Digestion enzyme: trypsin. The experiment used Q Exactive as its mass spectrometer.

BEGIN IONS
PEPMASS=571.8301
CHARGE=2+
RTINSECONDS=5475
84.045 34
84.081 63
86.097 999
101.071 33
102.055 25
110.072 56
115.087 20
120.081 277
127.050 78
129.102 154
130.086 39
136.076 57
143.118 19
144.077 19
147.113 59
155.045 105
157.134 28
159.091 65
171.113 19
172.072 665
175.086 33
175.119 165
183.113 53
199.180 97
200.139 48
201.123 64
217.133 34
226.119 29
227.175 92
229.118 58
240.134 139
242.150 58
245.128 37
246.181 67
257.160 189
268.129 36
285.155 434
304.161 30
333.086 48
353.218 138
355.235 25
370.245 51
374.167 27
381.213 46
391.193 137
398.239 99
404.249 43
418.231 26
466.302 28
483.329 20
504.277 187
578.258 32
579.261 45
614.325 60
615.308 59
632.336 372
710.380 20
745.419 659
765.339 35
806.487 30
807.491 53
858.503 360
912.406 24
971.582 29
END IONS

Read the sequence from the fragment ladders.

A precursor at m/z 571.8301 with charge 2+ means a neutral mass of 1141.646 Da.

The y-ion series, read from the C-terminus, with a start of 19.018 (water plus a proton):
y1 175.119: +156.101 = R
y2 304.161: +129.042 = E
y3 391.193: +87.032 = S
y4 504.277: +113.084 = L/I
y5 632.336: +128.059 = Q
y6 745.419: +113.083 = L/I
y7 858.503: +113.084 = L/I
y8 971.582: +113.079 = L/I
From the final y ion to the full peptide (MH+): 171.07 = a gap that could be G + N

Beginning at a proton (1.007), read the b ions from the N-terminus:
b2 172.072: +171.065 = a gap that could be G + N
b3 285.155: +113.083 = L/I
b4 398.239: +113.084 = L/I

These steps get as far as (171.065 Da)LLLQLSER, leaving the gaps open. Each L may be isoleucine.

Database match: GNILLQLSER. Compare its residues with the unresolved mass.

171.065 Da is GN, whose residues add up to 171.064.
Its calculated mass is 1141.646 Da, and the precursor gives 1141.646.

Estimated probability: 99%
Annotation: 175.119: y1 | 304.161: y2 | 391.193: y3 | 504.277: y4 | 632.336: y5 | 745.419: y6 | 858.503: y7 | 971.582: y8 | 172.072: b2 | 285.155: b3 | 398.239: b4 | 374.167: y3-NH3 | 614.325: y5-H2O | 615.308: y5-NH3 | 155.045: b2-NH3 | 268.129: b3-NH3 | 381.213: b4-NH3 | 144.077: a2 | 257.160: a3 | 370.245: a4 | 183.113: internal LS-H2O | 199.180: internal IL-CO | 201.123: internal LS | 227.175: internal IL | 242.150: internal LQ | 355.235: internal LLQ | 84.045: Imm-E-H2O | 86.097: Imm-L/I | 101.071: Imm-Q | 102.055: Imm-E